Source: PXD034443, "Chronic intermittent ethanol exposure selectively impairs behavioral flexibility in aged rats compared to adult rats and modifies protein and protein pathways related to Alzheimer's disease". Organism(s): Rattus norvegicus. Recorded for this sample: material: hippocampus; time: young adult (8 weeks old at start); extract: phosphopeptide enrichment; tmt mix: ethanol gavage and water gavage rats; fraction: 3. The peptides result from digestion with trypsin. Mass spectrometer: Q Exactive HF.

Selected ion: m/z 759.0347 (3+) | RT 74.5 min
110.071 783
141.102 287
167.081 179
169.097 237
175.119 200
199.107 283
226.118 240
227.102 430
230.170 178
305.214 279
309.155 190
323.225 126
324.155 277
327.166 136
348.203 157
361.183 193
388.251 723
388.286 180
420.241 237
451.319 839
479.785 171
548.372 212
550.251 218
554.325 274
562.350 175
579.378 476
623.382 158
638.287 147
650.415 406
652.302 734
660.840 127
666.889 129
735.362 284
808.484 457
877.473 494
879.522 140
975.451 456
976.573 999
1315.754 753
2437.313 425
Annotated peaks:
451.319,y1 +K[TMTpro]
579.378,y2 +Q
650.415,y3 +A
808.484,y5 +GT
879.522,y6 +A
976.573,y7 +P
562.350,y2-NH3
479.785,y7-H2O 2+
652.302,b3-H3PO4
975.451,b6-H3PO4
226.118,int PAG
324.155,int PPE
327.166,int PAGT
550.251,int PPEPE
305.214,tag ion
Ranked matches:
#1 [TMTpro]-T[Phospho]PS[Phospho]PPEPEPAGTAQK[TMTpro] (almost certain, 99%)
Mods: a TMTpro tag on the N-terminus, phosphorylation on T1, phosphorylation on S3 and a TMTpro tag on K15; Elemental formula: C81[13C]14H155N19[15N]4O36P2; Precursor mass error: -0.4 ppm; Explained intensity: 45%; Protein match: Breast carcinoma-amplified sequence 1 homolog (Bcas1, Q3ZB98); Precursor neutral mass: 2274.082 Da; Order not shown by the fragments: T1-E8, G11-T12